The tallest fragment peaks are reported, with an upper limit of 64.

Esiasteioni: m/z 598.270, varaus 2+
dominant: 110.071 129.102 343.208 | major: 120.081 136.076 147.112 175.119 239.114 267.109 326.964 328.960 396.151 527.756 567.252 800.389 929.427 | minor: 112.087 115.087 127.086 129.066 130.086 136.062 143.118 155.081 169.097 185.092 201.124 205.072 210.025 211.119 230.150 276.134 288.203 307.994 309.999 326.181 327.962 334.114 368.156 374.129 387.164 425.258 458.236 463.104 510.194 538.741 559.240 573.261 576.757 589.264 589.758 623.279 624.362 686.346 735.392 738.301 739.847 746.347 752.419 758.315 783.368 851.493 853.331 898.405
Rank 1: [+27.9949]-THENIDDPAR (confidence 0.85); else T[+27.9949]HENIDDPAR (confidence 0.05)
Localization is not certain.
PTMs: formylation on the N-terminus
Formula: C48H74N16O20
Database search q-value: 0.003
Measured neutral mass: 1194.525 Da
Residues whose order the peaks leave open: T1-H2, P8-A9
Identified fragments (first sequence): y3 343.208, imm H 110.071, y1 175.119, b2 267.109, y7 800.389, y8 929.427, b3 396.151, a2 239.114, y4 458.236, y5 573.261, b4 510.194, a3 368.156, y7-NH3 783.368, b7 853.331, precursor-NH3^2 589.758, y6 686.346, b6 738.301, y3-NH3 326.181, b5 623.279, internal-PA 169.097, imm R-NH3 112.087, precursor-H2O^2 589.264

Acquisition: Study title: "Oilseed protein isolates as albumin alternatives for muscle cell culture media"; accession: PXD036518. Conditions of this sample: organism: Brassica napus; material: rapeseed protein isolate; extract: alkaline extraction, acid precipitation, soluble at pH 7.2, ultrafiltration 3 kDa. enzyme=trypsin. The measurements used Orbitrap Exploris 480 as the mass spectrometer and HCD for fragmentation.